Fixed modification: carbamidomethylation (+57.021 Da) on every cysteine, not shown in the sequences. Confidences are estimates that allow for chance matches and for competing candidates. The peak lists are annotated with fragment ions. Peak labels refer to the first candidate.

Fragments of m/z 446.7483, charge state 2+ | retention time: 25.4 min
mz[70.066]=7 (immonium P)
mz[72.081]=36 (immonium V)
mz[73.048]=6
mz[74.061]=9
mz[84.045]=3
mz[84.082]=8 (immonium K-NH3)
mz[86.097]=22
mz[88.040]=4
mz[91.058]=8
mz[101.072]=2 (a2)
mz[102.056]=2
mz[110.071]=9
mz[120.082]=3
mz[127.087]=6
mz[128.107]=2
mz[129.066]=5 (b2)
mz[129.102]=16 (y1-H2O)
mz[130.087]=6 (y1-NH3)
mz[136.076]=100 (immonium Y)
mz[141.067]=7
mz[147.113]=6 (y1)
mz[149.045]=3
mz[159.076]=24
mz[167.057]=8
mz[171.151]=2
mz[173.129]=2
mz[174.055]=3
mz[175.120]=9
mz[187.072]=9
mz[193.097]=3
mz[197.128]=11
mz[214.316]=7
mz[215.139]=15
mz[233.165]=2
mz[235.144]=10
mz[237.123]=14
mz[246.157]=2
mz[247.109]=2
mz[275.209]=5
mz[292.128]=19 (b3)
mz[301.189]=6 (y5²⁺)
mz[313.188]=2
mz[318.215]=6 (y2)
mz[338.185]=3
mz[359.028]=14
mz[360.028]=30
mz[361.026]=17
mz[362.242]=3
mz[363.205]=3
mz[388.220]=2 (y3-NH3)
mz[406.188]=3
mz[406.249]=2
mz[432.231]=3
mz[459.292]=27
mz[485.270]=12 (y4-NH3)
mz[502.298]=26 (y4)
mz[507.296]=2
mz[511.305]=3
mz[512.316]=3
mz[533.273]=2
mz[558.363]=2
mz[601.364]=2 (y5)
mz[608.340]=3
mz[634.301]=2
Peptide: AGYVPSK(carb)K - fairly high, 85%
Precursor error: +0.7 ppm
Intensity explained: 44%
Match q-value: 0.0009
Source protein: Coronin (DPMN_178952, A0A9D4EDQ1)
Location: 393-400
Protein's organism: Dreissena polymorpha
Neutral mass: 891.482 Da

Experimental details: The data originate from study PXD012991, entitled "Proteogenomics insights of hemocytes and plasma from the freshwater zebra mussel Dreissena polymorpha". Sample species: Dreissena polymorpha. The proteins had been digested by trypsin. MS instrument: Q Exactive.